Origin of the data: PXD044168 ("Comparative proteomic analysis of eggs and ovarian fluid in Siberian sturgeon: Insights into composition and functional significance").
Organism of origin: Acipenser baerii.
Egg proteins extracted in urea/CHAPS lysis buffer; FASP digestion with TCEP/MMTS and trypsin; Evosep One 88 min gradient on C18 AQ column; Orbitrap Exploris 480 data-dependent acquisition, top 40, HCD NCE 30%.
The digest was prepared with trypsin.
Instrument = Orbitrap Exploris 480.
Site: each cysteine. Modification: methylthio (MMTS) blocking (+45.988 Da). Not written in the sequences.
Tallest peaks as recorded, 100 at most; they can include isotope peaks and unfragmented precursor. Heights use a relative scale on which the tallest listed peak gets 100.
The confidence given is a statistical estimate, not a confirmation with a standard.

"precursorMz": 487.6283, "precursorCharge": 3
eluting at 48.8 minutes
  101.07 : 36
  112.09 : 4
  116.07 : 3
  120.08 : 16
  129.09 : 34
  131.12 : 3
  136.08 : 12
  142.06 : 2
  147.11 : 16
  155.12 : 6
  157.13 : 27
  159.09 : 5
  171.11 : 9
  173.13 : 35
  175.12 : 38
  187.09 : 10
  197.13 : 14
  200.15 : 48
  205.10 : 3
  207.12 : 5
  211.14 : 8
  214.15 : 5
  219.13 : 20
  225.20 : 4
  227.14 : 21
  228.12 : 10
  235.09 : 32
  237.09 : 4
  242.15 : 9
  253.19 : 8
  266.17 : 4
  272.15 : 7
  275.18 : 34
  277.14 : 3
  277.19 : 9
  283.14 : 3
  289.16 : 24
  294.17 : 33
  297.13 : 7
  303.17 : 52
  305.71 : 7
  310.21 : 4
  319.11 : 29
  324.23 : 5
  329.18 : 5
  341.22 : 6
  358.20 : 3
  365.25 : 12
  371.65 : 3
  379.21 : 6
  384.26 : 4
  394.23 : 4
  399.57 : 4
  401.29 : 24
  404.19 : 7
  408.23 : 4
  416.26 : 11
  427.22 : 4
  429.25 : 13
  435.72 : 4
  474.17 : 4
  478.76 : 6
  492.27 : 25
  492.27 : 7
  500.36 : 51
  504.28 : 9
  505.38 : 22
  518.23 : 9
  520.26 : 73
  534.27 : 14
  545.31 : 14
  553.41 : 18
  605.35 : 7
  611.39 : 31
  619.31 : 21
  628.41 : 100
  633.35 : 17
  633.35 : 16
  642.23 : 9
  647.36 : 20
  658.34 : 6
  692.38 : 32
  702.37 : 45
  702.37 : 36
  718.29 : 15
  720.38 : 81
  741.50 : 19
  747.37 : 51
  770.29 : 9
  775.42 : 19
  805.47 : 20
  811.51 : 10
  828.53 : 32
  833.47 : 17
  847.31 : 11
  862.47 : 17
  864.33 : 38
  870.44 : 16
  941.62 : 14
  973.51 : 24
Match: RHPELSIQVILR (confident)
Mods: none
Chemical formula: C65H113N21O17
Error: +0.5 ppm
Intensity explained: 39%
Residues the ladder does not order: R1-H2, P3-E4
Peak labels: 101.07 (Imm-Q), 112.09 (Imm-R-NH3), 175.12 (y1), 266.17 (a2), 294.17 (b2), 329.18 (internal SIQ), 341.22 (internal IQV), 384.26 (y3-NH3), 401.29 (y3), 408.23 (b7-H2O++), 427.22 (internal PELS), 492.27 (a4), 500.36 (y4), 520.26 (b4), 605.35 (a5), 611.39 (y5-NH3), 628.41 (y5), 633.35 (b5), 702.37 (b6-H2O), 720.38 (b6), 741.50 (y6), 805.47 (a7), 811.51 (y7-NH3), 828.53 (y7), 833.47 (b7), 941.62 (y8)